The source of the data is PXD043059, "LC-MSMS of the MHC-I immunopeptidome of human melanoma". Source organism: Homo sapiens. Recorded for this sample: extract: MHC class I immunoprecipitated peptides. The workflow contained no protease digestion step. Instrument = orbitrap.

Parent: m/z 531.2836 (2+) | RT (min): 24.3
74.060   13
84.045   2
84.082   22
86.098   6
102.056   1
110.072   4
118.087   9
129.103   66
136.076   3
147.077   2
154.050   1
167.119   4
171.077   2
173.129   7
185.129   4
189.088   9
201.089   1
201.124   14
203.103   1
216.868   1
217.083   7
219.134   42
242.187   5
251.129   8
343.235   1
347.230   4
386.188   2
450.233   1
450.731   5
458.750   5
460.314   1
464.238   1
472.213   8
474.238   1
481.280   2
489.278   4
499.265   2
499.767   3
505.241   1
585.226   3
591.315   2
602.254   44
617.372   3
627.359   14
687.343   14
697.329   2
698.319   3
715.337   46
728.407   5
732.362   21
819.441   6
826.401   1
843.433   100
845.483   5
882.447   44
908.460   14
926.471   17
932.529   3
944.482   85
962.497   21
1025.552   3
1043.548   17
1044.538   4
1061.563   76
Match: SENRDLKTV
Estimated probability: 0.99
Mods: none | Monoisotopic mass: 1060.5513 Da | Share of listed intensity explained: 64% | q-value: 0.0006 | Protein's organism: Homo sapiens
Explained peaks:
immonium T: 74.060
immonium E-H2O: 84.045
immonium K-NH3: 84.082
immonium L/I: 86.098
immonium E: 102.056
y1: 118.087
a2: 189.088
y2-H2O: 201.124
b2: 217.083
y2: 219.134
internal LK: 242.187
internal LKT: 343.235
y3: 347.230
y4: 460.314
internal NRDL: 499.265
b5-NH3: 585.226
b5: 602.254
a6: 687.343
b6-H2O: 697.329
b6-NH3: 698.319
b6: 715.337
b7-NH3: 826.401
b7: 843.433
y7: 845.483
b8-H2O: 926.471
b8: 944.482
p: 1061.563